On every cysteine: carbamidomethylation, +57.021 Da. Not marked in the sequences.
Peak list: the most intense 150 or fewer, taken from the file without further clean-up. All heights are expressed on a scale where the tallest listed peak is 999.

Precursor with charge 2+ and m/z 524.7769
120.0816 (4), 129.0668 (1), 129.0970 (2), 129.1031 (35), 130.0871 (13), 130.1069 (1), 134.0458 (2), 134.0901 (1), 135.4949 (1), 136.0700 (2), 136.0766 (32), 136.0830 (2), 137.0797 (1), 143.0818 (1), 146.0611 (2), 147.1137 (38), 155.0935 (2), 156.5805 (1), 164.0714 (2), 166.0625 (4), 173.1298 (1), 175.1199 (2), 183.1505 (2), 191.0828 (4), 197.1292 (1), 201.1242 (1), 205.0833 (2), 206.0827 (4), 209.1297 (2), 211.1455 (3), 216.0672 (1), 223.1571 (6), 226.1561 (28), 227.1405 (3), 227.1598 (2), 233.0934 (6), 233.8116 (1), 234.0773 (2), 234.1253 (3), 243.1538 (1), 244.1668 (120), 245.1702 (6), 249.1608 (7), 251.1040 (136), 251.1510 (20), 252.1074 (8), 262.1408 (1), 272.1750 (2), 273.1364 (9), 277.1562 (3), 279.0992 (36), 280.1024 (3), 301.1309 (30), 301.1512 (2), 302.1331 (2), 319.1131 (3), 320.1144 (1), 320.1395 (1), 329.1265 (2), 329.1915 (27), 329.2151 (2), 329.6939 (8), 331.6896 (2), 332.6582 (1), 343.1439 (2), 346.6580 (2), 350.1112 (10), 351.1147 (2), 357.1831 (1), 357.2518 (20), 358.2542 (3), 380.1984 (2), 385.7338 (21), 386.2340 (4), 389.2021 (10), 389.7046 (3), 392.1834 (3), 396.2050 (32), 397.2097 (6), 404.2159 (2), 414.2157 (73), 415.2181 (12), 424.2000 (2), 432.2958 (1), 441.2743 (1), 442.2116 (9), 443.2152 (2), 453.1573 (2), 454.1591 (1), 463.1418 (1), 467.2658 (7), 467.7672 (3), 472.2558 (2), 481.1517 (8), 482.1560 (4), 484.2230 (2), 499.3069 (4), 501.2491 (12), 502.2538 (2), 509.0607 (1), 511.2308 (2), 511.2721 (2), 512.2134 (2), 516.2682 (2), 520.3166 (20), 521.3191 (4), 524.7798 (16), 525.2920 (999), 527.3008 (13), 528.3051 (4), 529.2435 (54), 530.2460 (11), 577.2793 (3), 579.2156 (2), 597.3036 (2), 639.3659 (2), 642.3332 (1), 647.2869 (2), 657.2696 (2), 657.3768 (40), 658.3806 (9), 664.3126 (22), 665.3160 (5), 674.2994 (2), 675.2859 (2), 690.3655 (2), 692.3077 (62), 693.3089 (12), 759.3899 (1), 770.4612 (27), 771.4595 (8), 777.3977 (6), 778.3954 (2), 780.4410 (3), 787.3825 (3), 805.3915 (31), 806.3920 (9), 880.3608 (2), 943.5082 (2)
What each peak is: 147.1137 [y_1 +K]; 244.1668 [y_2 +P]; 357.2518 [y_3 +L]; 520.3166 [y_4 +Y]; 657.3768 [y_5 +H]; 329.1915 [y_5 2+]; 770.4612 [y_6 +L]; 385.7338 [y_6 2+]; 467.2658 [y_7 2+ +Y]; 279.0992 [b_2 +DY]; 392.1834 [b_3 +L]; 529.2435 [b_4 +H]; 692.3077 [b_5 +Y]; 346.6580 [b_5 2+]; 805.3915 [b_6 +L]; 129.1031 [y_1-H2O]; 130.0871 [y_1-NH3]; 226.1561 [y_2-H2O]; 227.1405 [y_2-NH3]; 511.2308 [b_4-H2O]; 674.2994 [b_5-H2O]; 787.3825 [b_6-H2O]; 251.1040 [a_2]; 501.2491 [a_4]; 664.3126 [a_5]; 777.3977 [a_6]; 516.2682 [parent-NH3 2+]; 524.7798 [parent 2+]; 183.1505 [internal LP-CO]; 211.1455 [internal LP]; 223.1571 [internal LH-CO]; 249.1608 [internal YL-CO]; 251.1510 [internal LH]; 273.1364 [internal HY-CO]; 277.1562 [internal YL]; 301.1309 [internal HY]; 414.2157 [internal YLH]; 511.2721 [internal HYLP]; 527.3008 [internal LHYL]; 577.2793 [internal YLHY]; 136.0766 [imm(Y)]; 130.1069 [y_1-H2O isotope]; 137.0797 [imm(Y) isotope]; 227.1598 [y_2-H2O isotope]; 245.1702 [y_2 isotope]; 252.1074 [a_2 isotope]; 280.1024 [b_2 isotope]; 302.1331 [internal HY isotope]; 329.6939 [y_5 2+ isotope]; 358.2542 [y_3 isotope]; 386.2340 [y_6 2+ isotope]; 415.2181 [internal YLH isotope]; 467.7672 [y_7 2+ isotope]; 502.2538 [a_4 isotope]; 521.3191 [y_4 isotope]; 528.3051 [internal LHYL isotope]; 530.2460 [b_4 isotope]; 658.3806 [y_5 isotope]; 665.3160 [a_5 isotope]; 693.3089 [b_5 isotope]; 771.4595 [y_6 isotope]; 778.3954 [a_6 isotope]; 806.3920 [b_6 isotope]
Possible sequences:
1) DYLHYLPK, probability 0.99
Modifications: none
Molecular formula: C51H73N11O13
Calculated monoisotopic mass: 1047.5389 Da
Error: +0.3 ppm
Explained intensity: 48%
Cleavages seen: 7 of 7
Source protein: Small ribosomal subunit protein uS17 (LOC113499276, A0A7E5W4F0)
Protein's organism: Trichoplusia ni
Residues the ladder does not order: none

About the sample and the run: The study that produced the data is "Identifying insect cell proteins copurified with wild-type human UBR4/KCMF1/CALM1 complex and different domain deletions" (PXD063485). Organism(s): Trichoplusia ni. The sample: strain: High Five cells; material: purified recombinant human UBR4/KCMF1/CALM1 complex with copurified insect proteins; extract: HisTrap affinity and size-exclusion purification. Protease: trypsin. Acquisition details: instrument Orbitrap Exploris 480, fragmentation HCD.